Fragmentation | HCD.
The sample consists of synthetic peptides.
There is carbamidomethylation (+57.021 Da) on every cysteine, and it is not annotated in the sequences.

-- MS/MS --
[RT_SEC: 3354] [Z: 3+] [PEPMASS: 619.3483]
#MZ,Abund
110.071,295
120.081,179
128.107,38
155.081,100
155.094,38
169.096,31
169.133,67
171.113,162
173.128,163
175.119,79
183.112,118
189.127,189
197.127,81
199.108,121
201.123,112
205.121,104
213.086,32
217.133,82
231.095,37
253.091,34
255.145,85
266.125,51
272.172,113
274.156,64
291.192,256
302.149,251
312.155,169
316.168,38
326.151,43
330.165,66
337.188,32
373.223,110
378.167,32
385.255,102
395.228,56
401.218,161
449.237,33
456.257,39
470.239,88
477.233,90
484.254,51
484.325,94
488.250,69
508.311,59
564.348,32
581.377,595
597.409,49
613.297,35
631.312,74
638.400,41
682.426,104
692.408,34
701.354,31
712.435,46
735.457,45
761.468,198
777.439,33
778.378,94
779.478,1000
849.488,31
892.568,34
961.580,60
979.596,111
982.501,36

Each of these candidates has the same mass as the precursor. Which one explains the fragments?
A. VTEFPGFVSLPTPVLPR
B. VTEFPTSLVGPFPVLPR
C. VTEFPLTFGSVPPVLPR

Answer: A
Totals of matched b and y ions: 15 for A, 9 for B and 9 for C.

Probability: 0.99
Annotated peaks: 175.119 = y1, 272.172 = y2, 385.255 = y3, 484.325 = y4, 581.377 = y5, 291.192 = y5(2+), 682.426 = y6, 779.478 = y7, 892.568 = y8, 979.596 = y9, 201.123 = b2, 330.165 = b3, 477.233 = b4, 631.312 = b6, 778.378 = b7, 255.145 = y2-NH3, 564.348 = y5-NH3, 761.468 = y7-H2O, 961.580 = y9-H2O, 183.112 = b2-H2O, 312.155 = b3-H2O, 613.297 = b6-H2O, 173.128 = a2, 449.237 = a4, 155.081 = int(PG), 169.133 = int(PV-CO), 171.113 = int(PT-CO), 197.127 = int(PV), 199.108 = int(PT), 213.086 = int(TE-H2O), 231.095 = int(TE), 302.149 = int(FPG), 378.167 = int(TEF), 395.228 = int(PTPV), 401.218 = int(PGFV), 488.250 = int(PGFVS), 508.311 = int(PTPVL), 120.081 = imm(F)